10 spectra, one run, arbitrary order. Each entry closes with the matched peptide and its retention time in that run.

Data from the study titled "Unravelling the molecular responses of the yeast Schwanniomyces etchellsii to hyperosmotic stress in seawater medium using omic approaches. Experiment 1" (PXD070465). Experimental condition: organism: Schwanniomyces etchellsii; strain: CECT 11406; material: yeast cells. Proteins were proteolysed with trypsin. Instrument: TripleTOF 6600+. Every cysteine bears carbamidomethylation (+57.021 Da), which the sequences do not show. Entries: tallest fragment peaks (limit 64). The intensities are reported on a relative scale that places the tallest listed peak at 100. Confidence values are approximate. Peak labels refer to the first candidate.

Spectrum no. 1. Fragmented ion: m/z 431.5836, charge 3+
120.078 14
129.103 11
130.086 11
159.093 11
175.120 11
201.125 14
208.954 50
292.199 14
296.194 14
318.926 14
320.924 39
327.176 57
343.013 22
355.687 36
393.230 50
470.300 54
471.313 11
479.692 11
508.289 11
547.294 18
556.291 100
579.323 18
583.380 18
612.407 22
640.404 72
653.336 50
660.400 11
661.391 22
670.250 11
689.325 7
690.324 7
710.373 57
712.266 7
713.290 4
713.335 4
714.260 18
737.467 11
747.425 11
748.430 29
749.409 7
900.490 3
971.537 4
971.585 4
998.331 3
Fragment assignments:
m/z 175.120: y(1) +R
m/z 393.230: y(3) +AF
m/z 556.291: y(4) +Y
m/z 653.336: y(5) +P
m/z 327.176: y(5)++
m/z 710.373: y(6) +G
m/z 355.687: y(6)++
m/z 470.300: b(4)
m/z 583.380: b(5) +L
m/z 292.199: b(5)++
m/z 640.404: b(6) +G
m/z 737.467: b(7) +P
m/z 971.537: b(9) +YA
m/z 612.407: a(6)
m/z 120.078: Imm-F
ID: KIEVLGPYAFR 99%
Recorded at 22.4 min

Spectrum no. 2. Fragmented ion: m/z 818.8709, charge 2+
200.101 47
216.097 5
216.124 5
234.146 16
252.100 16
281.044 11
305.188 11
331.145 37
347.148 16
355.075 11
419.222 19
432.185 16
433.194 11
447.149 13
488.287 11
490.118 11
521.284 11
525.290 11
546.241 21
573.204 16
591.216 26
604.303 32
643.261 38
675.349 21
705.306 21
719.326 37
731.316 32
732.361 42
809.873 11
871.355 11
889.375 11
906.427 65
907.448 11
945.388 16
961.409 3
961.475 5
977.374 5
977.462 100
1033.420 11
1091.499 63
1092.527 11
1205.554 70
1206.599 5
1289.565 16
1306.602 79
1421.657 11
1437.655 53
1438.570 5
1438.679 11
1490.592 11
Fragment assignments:
m/z 234.146: y(2) +SK
m/z 419.222: y(4) +NA
m/z 604.303: y(7) +GGA
m/z 675.349: y(8) +A
m/z 732.361: y(9) +G
m/z 906.427: y(11) +SS
m/z 977.462: y(12) +A
m/z 1091.499: y(13) +N
m/z 1205.554: y(14) +N
m/z 1306.602: y(15) +T
m/z 1437.655: y(16) +M
m/z 719.326: y(16)++
m/z 200.101: b(2) +AQ
m/z 331.145: b(3) +M
m/z 432.185: b(4) +T
m/z 546.241: b(5) +N
m/z 731.316: b(7) +NA
m/z 1033.420: b(11)
m/z 1289.565: y(15)-NH3
m/z 643.261: b(6)-NH3
m/z 945.388: b(10)-NH3
m/z 809.873: prec-H2O++
m/z 216.097: internal-TN
ID: AQMTNNASSGAGGANASK 99%
Recorded at 4.2 min

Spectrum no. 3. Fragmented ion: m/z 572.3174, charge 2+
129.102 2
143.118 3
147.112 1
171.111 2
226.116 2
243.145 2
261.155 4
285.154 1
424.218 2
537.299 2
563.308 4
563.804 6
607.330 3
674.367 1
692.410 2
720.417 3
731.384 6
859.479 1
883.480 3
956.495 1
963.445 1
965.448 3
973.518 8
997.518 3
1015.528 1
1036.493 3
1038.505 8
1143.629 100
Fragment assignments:
m/z 147.112: y(1) +K
m/z 261.155: y(2) +N
m/z 424.218: y(3) +Y
m/z 537.299: y(4) +L
m/z 674.367: y(5) +H
m/z 731.384: y(6) +G
m/z 859.479: y(7) +K
m/z 973.518: y(8) +N
m/z 171.111: b(2) +GI
m/z 285.154: b(3) +N
m/z 607.330: b(6) +KGH
m/z 720.417: b(7) +L
m/z 883.480: b(8) +Y
m/z 997.518: b(9) +N
m/z 129.102: y(1)-H2O
m/z 243.145: y(2)-H2O
m/z 956.495: y(8)-NH3
m/z 143.118: a(2)
m/z 563.308: prec-H2O++
m/z 563.804: prec-NH3++
m/z 1143.629: prec
ID: GINKGHLYNK 99%
Recorded at 5.0 min

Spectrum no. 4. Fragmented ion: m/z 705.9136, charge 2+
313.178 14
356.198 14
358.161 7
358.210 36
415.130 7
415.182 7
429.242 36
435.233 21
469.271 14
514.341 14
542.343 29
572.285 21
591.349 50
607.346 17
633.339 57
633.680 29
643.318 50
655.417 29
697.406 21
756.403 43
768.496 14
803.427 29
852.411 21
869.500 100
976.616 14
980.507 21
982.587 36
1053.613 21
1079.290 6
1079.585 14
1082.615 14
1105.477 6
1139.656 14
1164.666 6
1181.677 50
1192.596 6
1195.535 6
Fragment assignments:
m/z 435.233: y(3) +YPR
m/z 572.285: y(4) +H
m/z 756.403: y(6) +LA
m/z 869.500: y(7) +L
m/z 982.587: y(8) +I
m/z 1053.613: y(9) +A
m/z 1181.677: y(10) +Q
m/z 591.349: y(10)++
m/z 358.210: b(3) +TKQ
m/z 429.242: b(4) +A
m/z 655.417: b(6) +IL
m/z 768.496: b(7) +L
m/z 1139.656: b(10) +AHY
m/z 1164.666: y(10)-NH3
m/z 697.406: prec-NH3++
ID: TKQAILLAHYPR 99%
Recorded at 13.5 min

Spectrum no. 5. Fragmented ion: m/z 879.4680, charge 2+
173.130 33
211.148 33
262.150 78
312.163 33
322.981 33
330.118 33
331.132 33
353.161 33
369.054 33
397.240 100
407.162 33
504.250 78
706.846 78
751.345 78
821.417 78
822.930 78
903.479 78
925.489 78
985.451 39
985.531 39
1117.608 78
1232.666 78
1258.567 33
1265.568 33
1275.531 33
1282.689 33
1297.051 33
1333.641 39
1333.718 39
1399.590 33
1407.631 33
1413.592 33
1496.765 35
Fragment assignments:
m/z 262.150: y(2) +SR
m/z 903.479: y(8)
m/z 1117.608: y(10) +TL
m/z 1232.666: y(11) +D
m/z 1333.718: y(12) +T
m/z 822.930: y(15)++ +PDV
m/z 211.148: b(2) +IP
m/z 1282.689: b(12)
m/z 1496.765: b(14) +VD
ID: IPDVTDTLVTNLVDSR 99%
Recorded at 33.1 min

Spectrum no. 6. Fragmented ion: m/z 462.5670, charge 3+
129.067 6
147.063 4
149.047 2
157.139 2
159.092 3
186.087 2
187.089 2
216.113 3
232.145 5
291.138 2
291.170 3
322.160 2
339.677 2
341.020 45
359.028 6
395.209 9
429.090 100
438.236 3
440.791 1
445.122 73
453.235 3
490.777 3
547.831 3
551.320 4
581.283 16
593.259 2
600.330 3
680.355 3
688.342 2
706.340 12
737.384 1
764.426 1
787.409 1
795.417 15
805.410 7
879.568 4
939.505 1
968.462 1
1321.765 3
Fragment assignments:
m/z 232.145: y(2) +GR
m/z 395.209: y(3) +Y
m/z 581.283: y(4) +W
m/z 680.355: y(5) +V
m/z 593.259: b(5)
m/z 706.340: b(6) +L
m/z 805.410: b(7) +V
m/z 688.342: b(6)-H2O
m/z 787.409: b(7)-H2O
m/z 159.092: Imm-W
ID: SDDKFLVWYGR 99%
Recorded at 24.0 min

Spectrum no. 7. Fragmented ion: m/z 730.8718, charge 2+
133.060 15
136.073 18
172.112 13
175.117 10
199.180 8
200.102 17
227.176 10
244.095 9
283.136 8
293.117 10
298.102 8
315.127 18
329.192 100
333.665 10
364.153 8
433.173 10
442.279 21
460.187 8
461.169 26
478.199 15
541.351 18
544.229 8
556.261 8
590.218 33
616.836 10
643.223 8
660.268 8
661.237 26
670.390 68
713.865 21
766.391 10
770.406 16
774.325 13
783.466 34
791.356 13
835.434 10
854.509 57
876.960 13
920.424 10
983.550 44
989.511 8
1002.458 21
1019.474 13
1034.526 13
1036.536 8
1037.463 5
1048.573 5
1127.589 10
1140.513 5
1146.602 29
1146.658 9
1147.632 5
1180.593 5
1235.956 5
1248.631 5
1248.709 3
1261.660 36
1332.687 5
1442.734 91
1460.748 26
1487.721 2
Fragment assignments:
m/z 175.117: y(1) +R
m/z 329.192: y(3) +PG
m/z 442.279: y(4) +I
m/z 541.351: y(5) +V
m/z 670.390: y(6) +E
m/z 783.466: y(7) +I
m/z 854.509: y(8) +A
m/z 983.550: y(9) +E
m/z 1146.602: y(10) +Y
m/z 1261.660: y(11) +D
m/z 1332.687: y(12) +A
m/z 200.102: b(2) +QA
m/z 315.127: b(3) +D
m/z 478.199: b(4) +Y
m/z 791.356: b(7) +EAI
m/z 1019.474: b(9) +EV
m/z 298.102: b(3)-NH3
m/z 460.187: b(4)-H2O
m/z 461.169: b(4)-NH3
m/z 590.218: b(5)-NH3
m/z 660.268: b(6)-H2O
m/z 661.237: b(6)-NH3
m/z 774.325: b(7)-NH3
m/z 1002.458: b(9)-NH3
m/z 364.153: internal-YEA
ID: QADYEAIEVIPGR 99%
Recorded at 21.8 min

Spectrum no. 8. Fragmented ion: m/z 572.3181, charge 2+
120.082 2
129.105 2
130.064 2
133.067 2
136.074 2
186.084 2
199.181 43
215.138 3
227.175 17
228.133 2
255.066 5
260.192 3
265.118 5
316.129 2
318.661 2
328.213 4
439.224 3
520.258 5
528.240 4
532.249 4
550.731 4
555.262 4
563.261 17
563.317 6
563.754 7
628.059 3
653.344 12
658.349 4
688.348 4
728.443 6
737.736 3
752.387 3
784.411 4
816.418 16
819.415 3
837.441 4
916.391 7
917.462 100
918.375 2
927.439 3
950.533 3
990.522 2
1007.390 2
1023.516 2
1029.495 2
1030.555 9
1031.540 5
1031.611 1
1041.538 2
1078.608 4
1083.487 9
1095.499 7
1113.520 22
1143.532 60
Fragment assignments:
m/z 439.224: y(3) +YEK
m/z 653.344: y(5) +TL
m/z 816.418: y(6) +Y
m/z 917.462: y(7) +T
m/z 1030.555: y(8) +I
m/z 227.175: b(2) +LI
m/z 318.661: y(5)-NH3++
m/z 199.181: a(2)
m/z 563.317: prec-H2O++
m/z 215.138: internal-IT
m/z 265.118: internal-TY
m/z 136.074: Imm-Y
ID: LITYTLYEK 98%
Recorded at 20.2 min

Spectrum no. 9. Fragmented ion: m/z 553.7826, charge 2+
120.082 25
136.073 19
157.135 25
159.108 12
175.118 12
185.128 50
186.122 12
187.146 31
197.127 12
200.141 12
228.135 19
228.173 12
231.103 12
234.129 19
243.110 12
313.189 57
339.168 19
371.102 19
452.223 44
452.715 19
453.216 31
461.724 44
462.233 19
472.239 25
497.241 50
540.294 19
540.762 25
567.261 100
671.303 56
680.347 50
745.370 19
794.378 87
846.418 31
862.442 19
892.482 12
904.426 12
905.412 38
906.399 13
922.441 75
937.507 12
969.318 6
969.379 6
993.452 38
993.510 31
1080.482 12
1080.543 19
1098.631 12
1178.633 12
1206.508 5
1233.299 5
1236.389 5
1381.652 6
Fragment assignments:
m/z 175.118: y(1) +R
m/z 452.223: y(3) +NY
m/z 567.261: y(4) +D
m/z 680.347: y(5) +L
m/z 794.378: y(6) +N
m/z 922.441: y(7) +Q
m/z 461.724: y(7)++
m/z 497.241: y(8)++ +A
m/z 185.128: b(2) +IA
m/z 313.189: b(3) +Q
m/z 904.426: y(7)-H2O
m/z 905.412: y(7)-NH3
m/z 452.715: y(7)-H2O++
m/z 453.216: y(7)-NH3++
m/z 157.135: a(2)
m/z 200.141: internal-NL-CO
m/z 228.135: internal-NL
m/z 243.110: internal-QN
ID: IAQNLDNYR 99%
Recorded at 11.2 min

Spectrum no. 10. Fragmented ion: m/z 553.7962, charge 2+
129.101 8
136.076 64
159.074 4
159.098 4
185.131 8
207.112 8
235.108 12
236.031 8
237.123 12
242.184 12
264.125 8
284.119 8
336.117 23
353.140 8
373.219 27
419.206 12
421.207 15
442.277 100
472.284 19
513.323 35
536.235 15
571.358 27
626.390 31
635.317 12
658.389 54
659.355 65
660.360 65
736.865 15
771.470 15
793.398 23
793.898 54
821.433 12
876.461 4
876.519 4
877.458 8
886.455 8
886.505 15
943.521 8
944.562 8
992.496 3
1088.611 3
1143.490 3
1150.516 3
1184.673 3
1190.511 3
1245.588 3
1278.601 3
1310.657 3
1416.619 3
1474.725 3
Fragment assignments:
m/z 373.219: y(3) +PTR
m/z 472.284: y(4) +V
m/z 571.358: y(5) +V
m/z 658.389: y(6) +S
m/z 771.470: y(7) +L
m/z 886.505: y(8) +D
m/z 943.521: y(9) +G
m/z 336.117: b(3) +YGD
m/z 536.235: b(5) +LS
m/z 136.076: Imm-Y
ID: YGDLSVVPTR 99%
Recorded at 16.9 min